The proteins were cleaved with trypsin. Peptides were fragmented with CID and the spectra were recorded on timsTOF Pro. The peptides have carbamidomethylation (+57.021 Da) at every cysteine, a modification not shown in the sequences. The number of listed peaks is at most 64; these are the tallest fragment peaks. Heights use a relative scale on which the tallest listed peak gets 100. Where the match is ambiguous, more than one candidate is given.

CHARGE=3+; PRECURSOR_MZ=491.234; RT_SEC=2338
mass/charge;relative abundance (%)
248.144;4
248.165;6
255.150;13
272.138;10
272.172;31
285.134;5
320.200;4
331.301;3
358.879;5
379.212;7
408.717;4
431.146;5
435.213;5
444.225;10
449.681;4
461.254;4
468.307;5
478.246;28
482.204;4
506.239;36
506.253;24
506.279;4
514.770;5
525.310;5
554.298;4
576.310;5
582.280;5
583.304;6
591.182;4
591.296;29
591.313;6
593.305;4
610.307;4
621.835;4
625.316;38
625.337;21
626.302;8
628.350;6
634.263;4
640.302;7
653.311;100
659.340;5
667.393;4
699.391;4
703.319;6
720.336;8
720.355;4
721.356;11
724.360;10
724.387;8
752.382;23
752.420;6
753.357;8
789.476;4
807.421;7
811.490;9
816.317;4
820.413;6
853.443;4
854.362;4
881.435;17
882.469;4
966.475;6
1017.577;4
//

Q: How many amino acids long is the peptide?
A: A total of 12 residues.

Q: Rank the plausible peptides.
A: RDYAFVEFGDPR
Probability: 0.99

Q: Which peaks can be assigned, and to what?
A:
| m/z | ion |
|---|---|
| 272.172 | y2 |
| 444.225 | y4 |
| 591.296 | y5 |
| 720.336 | y6 |
| 966.475 | y8 |
| 272.138 | b2 |
| 506.239 | b4 |
| 653.311 | b5 |
| 752.382 | b6 |
| 881.435 | b7 |
| 255.150 | y2-17 |
| 703.319 | y6-17 |
| 640.302 | b11-18(2+) |
| 478.246 | a4 |
| 625.316 | a5 |
| 724.387 | a6 |

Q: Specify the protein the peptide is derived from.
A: Serine/arginine-rich splicing factor RS2Z33 (RS2Z33, Q8VYA5), residues 44 to 55; number of other genes with the same peptide: 1.

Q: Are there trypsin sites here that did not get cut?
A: 1; cleavage was missed after R1.